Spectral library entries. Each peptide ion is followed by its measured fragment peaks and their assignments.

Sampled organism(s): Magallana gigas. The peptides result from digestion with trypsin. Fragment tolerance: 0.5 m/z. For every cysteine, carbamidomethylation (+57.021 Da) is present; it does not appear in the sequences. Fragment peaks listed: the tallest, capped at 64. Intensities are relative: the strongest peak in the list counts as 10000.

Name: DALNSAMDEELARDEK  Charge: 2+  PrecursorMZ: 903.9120
> 276.26 595 [y2];
> 529.27 615 [y4-18];
> 547.31 1345 [y4];
> 586.51 3523;
> 618.35 1226 [y5];
> 697.56 1600 [y12(2+)];
> 714.59 921;
> 731.48 1548 [y6];
> 745.70 674;
> 754.58 2791 [y13(2+)];
> 801.47 822;
> 802.44 566;
> 811.15 2485 [y14(2+)];
> 813.78 622;
> 814.62 831;
> 818.42 821 [b8];
> 829.68 557;
> 836.10 1736;
> 837.63 838 [y15-18(2+)];
> 842.06 1473;
> 846.65 10000 [y15(2+)];
> 860.51 1830 [y7];
> 861.54 856 [y7 isotope];
> 863.72 616;
> 864.77 885;
> 885.77 917;
> 886.53 1735;
> 887.54 598;
> 892.35 1390;
> 895.23 4175 [parent-18(2+)];
> 895.91 894;
> 927.69 1242;
> 971.52 901 [y8-18];
> 977.20 1081;
> 989.50 5073 [y8];
> 990.47 2231 [y8 isotope];
> 1062.44 1302;
> 1063.06 1002;
> 1063.82 564;
> 1083.18 663;
> 1084.28 565;
> 1091.34 7329;
> 1092.10 1768;
> 1104.54 2554 [y9];
> 1105.51 1567 [y9 isotope];
> 1141.82 8374;
> 1142.60 2133;
> 1171.65 907;
> 1189.39 729 [b11];
> 1198.37 3384;
> 1199.18 1096;
> 1235.57 2437 [y10];
> 1236.55 1622 [y10 isotope];
> 1306.59 1152 [y11];
> 1307.62 730 [y11 isotope];
> 1393.68 1719 [y12];
> 1394.72 771 [y12 isotope];
> 1416.65 995 [b13];
> 1417.64 586 [b13 isotope];
> 1514.65 786 [b14-17];
> 1531.69 4875 [b14];
> 1532.71 3640 [b14 isotope];
> 1660.72 761 [b15];
> 1661.74 718 [b15 isotope]
Est. probability: 99%

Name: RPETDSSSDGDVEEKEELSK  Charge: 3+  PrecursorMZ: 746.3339
> 240.17 1127;
> 243.09 3398 [b4(2+)];
> 258.23 4138;
> 276.19 6133;
> 328.21 2448;
> 340.21 2512;
> 347.32 1011 [y3];
> 356.27 3738;
> 358.28 4895;
> 373.21 1312;
> 391.24 7012;
> 423.01 1085;
> 471.22 3555;
> 486.33 1417;
> 487.36 2219;
> 496.32 893 [y8(2+)];
> 504.23 9268;
> 545.89 6235 [y9(2+)];
> 574.34 2170 [b11(2+)];
> 587.37 876 [y5-18];
> 599.26 2839 [b5];
> 600.27 1137 [b5 isotope];
> 605.31 2001 [y5];
> 615.36 1779;
> 618.25 914;
> 632.02 6821 [y11(2+)];
> 633.27 4624;
> 680.42 917 [y12-18(2+)];
> 686.28 1234 [b6];
> 688.53 1078;
> 689.51 1416 [y12(2+)];
> 693.68 4553;
> 715.32 1137 [y6-18];
> 726.66 1113;
> 727.53 2323;
> 728.44 10000;
> 729.50 1454;
> 733.25 2310 [y6 or y13(2+)];
> 734.65 2952;
> 737.09 2681;
> 773.48 1091;
> 819.74 1088 [y15(2+)];
> 820.53 1609;
> 860.41 886 [b8];
> 862.37 3242 [y7];
> 863.56 1219 [y7 isotope];
> 881.57 1106 [b16(2+)];
> 946.07 3098 [b17(2+)];
> 958.38 948 [b9-17];
> 975.37 3733 [b9];
> 976.44 2247 [b9 isotope];
> 991.46 4009 [y8];
> 992.54 3167;
> 993.44 891;
> 1002.63 1304 [b18(2+)];
> 1041.09 950 [y19(2+)];
> 1046.12 1140 [b19(2+)];
> 1089.54 978;
> 1090.45 899;
> 1147.39 4722 [b11];
> 1148.49 2356 [b11 isotope];
> 1246.52 1807 [b12];
> 1375.54 1055 [b13];
> 1504.60 1075 [b14]
Est. probability: 90%